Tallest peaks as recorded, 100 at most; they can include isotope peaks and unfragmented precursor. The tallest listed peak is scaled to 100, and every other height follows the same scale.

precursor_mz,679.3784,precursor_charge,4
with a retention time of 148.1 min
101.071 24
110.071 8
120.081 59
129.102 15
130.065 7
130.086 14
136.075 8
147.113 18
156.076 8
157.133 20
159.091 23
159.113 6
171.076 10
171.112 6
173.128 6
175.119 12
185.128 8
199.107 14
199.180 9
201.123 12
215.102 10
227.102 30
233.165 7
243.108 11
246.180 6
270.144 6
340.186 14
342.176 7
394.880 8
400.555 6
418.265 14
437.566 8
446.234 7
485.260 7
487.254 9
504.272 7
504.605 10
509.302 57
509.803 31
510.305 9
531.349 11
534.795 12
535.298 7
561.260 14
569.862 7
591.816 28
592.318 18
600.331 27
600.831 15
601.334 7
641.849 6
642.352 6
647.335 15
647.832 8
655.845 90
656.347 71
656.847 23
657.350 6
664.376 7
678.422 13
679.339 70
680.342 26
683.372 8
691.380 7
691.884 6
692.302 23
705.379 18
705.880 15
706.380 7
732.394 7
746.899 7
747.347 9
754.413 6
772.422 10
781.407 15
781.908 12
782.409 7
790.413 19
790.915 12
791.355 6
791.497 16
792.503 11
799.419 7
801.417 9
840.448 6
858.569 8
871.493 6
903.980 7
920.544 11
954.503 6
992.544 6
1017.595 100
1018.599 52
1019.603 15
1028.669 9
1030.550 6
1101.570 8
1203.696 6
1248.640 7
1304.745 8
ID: LGDKIHGFTVNQVTSVPELFLTAVK isolated at M+1
Posterior probability: 0.90
Modified residues: none
Protein's organism: Homo sapiens
Measured neutral mass: 2713.484 Da (M+1 peak)
Matched peaks: imm. Q at 101.071 | imm. H at 110.071 | imm. F at 120.081 | y1-H2O at 129.102 | y1-NH3 at 130.086 | y1 at 147.113 | y3²⁺ at 159.113 | b2 at 171.112 | b4-NH3²⁺ at 199.107 | y4-NH3²⁺ at 201.123 | int PE at 227.102 | int NQ at 243.108 | y2 at 246.180 | int PEL at 340.186 | int VNQ at 342.176 | b11³⁺ at 394.880 | y4 at 418.265 | b12³⁺ at 437.566 | b9²⁺ at 485.260 | int PELF at 487.254 | b14³⁺ at 504.272 | b14³⁺+i at 504.605 | y9²⁺ at 509.302 | y9²⁺+i at 509.803 | y9²⁺+2i at 510.305 | y5 at 531.349 | b10²⁺ at 534.795 | b10²⁺+i at 535.298 | b11²⁺ at 591.816 | b11²⁺+i at 592.318 | b12-NH3²⁺ at 647.335 | b12-NH3²⁺+i at 647.832 | b12²⁺ at 655.845 | b12²⁺+i at 656.347 | b12²⁺+2i at 656.847 | b12²⁺+3i at 657.350 | b6 at 664.376 | b13²⁺ at 705.379 | b13²⁺+i at 705.880 | b13²⁺+2i at 706.380 | b14-H2O²⁺ at 746.899 | b15-H2O²⁺ at 790.413 | b15-H2O²⁺+i at 790.915 | y7 at 791.497 | y7+i at 792.503 | b15²⁺ at 799.419 | b16-NH3²⁺ at 840.448 | y8 at 920.544 | y9 at 1017.595 | y9+i at 1018.599 | y9+2i at 1019.603 | y11 at 1203.696 | y12 at 1304.745

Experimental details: The biological material was derived from Homo sapiens. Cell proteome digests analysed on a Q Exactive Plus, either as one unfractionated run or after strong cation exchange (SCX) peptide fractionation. Experimental condition: method: strong cation exchange fractionation; extract: strong cation exchange peptide fraction; fraction: SCX fraction X. The protease here was trypsin. Ions fragmented via HCD.